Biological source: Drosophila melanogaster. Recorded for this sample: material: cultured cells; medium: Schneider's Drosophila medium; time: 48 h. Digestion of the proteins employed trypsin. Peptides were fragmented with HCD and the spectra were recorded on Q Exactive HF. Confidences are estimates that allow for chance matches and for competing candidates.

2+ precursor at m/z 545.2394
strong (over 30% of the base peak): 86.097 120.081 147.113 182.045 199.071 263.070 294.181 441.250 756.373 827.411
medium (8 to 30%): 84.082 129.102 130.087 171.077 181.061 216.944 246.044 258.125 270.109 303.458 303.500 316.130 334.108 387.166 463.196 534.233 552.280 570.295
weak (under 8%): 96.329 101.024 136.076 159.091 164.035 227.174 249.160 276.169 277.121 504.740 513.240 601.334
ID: DM[Oxidation]AWEFFK - 99%
Calculated monoisotopic mass: 1088.4637 Da; Precursor error: +0.5 ppm; Share of listed intensity explained: 67%; Backbone bonds with an ion: 6 of 7; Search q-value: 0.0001; Measured neutral mass: 1088.464 Da; Order not shown by the fragments: D1-M2
Explained peaks:
84.082: K-NH3 immonium
120.081: F immonium
129.102: y1-H2O
130.087: y1-NH3
147.113: y1
159.091: W immonium
199.071: b2-CH4SO
258.125: int. AW
263.070: b2
270.109: b3-CH4SO
276.169: y2-H2O
277.121: int. EF
294.181: y2
316.130: int. WE
334.108: b3
387.166: int. AWE
441.250: y3
463.196: int. WEF
513.240: p-CH4SO(2+)
534.233: int. AWEF
552.280: y4-H2O
570.295: y4
756.373: y5
827.411: y6